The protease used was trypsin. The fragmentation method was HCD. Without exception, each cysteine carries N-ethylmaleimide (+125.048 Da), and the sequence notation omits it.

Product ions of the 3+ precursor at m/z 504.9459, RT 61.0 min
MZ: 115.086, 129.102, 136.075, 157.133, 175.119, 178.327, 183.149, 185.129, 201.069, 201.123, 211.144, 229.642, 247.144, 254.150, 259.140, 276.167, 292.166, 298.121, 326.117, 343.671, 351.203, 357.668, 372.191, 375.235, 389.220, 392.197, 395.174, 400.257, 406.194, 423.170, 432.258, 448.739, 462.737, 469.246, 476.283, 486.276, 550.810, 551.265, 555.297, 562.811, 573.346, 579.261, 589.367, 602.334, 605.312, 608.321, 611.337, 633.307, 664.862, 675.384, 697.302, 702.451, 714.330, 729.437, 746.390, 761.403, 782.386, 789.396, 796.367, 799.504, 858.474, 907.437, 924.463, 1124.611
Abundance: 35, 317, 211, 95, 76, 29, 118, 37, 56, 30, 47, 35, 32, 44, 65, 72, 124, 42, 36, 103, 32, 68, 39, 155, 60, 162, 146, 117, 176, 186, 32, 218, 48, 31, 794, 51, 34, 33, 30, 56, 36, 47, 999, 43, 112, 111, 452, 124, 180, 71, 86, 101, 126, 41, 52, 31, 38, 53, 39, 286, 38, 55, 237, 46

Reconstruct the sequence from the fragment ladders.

The uncharged mass of the precursor at m/z 504.9459 (3+) is 1511.816 Da.

y series | from C-terminus | start H2O + H+ (19.018):
y1 175.119: +156.101 = R
y2 276.167: +101.048 = T
y3 375.235: +99.068 = V
y4 476.283: +101.048 = T
y5 589.367: +113.084 = L/I
y6 702.451: +113.084 = L/I
y7 799.504: +97.053 = P
y9 1124.611: +325.107 = possibly C(+125.05) + P (order not shown)
What remains between the final y ion and the whole peptide (MH+)? 388.21 = a gap of unknown composition

The b series is read from the N-terminus and starts from a proton (1.007):
b2 292.166: +291.159 = possibly K + Y (order not shown)
b3 389.220: +97.054 = P
b4 486.276: +97.056 = P
b5 714.330: +228.054 = C(+125.05)
b7 924.463: +210.133 = possibly L/I + P (order not shown)

Combined: <291.159>PPCPLLTVTR. These steps give only the mass of each gap. L is written for L/I.

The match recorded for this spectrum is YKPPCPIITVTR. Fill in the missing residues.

Gap 291.159 -> YK (291.158)
Peptide mass: 1511.817 Da (calculated).

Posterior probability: 99%
Fragment matches: 175.119 = y_1; 276.167 = y_2; 375.235 = y_3; 476.283 = y_4; 589.367 = y_5; 702.451 = y_6; 799.504 = y_7; 400.257 = y_7²⁺; 1124.611 = y_9; 562.811 = y_9²⁺; 611.337 = y_10²⁺; 675.384 = y_11²⁺; 292.166 = b_2; 389.220 = b_3; 486.276 = b_4; 714.330 = b_5; 357.668 = b_5²⁺; 406.194 = b_6²⁺; 924.463 = b_7; 462.737 = b_7²⁺; 259.140 = y_2-NH3; 229.642 = y_4-H2O²⁺; 602.334 = y_10-H2O²⁺; 372.191 = b_3-NH3; 469.246 = b_4-NH3; 697.302 = b_5-NH3; 907.437 = b_7-NH3; 183.149 = int(PI-CO); 201.123 = int(TV); 211.144 = int(PI); 298.121 = int(PC-CO); 326.117 = int(PC); 423.170 = int(PPC); 551.265 = int(KPPC); 633.307 = int(PPCPI); 746.390 = int(PPCPII); 136.075 = immonium Y